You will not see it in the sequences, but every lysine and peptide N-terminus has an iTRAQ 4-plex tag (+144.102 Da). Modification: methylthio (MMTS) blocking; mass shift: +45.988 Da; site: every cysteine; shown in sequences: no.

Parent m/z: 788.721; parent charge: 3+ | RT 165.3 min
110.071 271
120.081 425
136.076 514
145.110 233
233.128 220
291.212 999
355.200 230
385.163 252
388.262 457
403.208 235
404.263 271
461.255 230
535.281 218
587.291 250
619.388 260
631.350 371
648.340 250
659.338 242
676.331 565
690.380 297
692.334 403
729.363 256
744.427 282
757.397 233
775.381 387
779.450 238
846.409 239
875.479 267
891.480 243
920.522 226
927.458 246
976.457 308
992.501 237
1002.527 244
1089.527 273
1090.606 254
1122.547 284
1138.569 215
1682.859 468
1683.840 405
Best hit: MGGAGSAVAEFLLNEGVVVPM[Oxidation]R (60%)
Observed mass: 2363.141 Da
Assigned peaks:
110.071 271 (unassigned)
120.081 425 (imm. F)
136.076 514 (unassigned)
145.110 233 (whole tag)
233.128 220 (unassigned)
291.212 999 (unassigned)
355.200 230 (unassigned)
385.163 252 (unassigned)
388.262 457 (unassigned)
403.208 235 (unassigned)
404.263 271 (unassigned)
461.255 230 (unassigned)
535.281 218 (unassigned)
587.291 250 (unassigned)
619.388 260 (unassigned)
631.350 371 (unassigned)
648.340 250 (unassigned)
659.338 242 (unassigned)
676.331 565 (b7+)
690.380 297 (unassigned)
692.334 403 (unassigned)
729.363 256 (unassigned)
744.427 282 (unassigned)
757.397 233 (unassigned)
775.381 387 (b8+)
779.450 238 (unassigned)
846.409 239 (b9+)
875.479 267 (unassigned)
891.480 243 (unassigned)
920.522 226 (unassigned)
927.458 246 (unassigned)
976.457 308 (unassigned)
992.501 237 (unassigned)
1002.527 244 (unassigned)
1089.527 273 (unassigned)
1090.606 254 (unassigned)
1122.547 284 (b11+)
1138.569 215 (unassigned)
1682.859 468 (unassigned)
1683.840 405 (unassigned)

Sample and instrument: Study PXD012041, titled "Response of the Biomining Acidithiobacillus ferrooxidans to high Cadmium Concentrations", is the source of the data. Source species: Acidithiobacillus ferrooxidans ATCC 53993. The study asks how the biomining acidophile Acidithiobacillus ferrooxidans ATCC 53993 copes with high cadmium concentrations. Cells grown without cadmium, cells adapted to 100 mM CdSO4 and cells given a 60 min shock in 75 mM CdSO4 were compared by iTRAQ 4-plex quantitative proteomics. The three labelled samples were pooled into one mix, which was injected three times as technical replicates. Recorded for this sample: strain: ATCC 53993; material: cells; itraq mix: control (114), adapted to 100 mM CdSO4 (115), 60 min shock in 75 mM CdSO4 (116). Protease for the digest: trypsin. The mass spectrometer used for acquisition was TripleTOF 5600.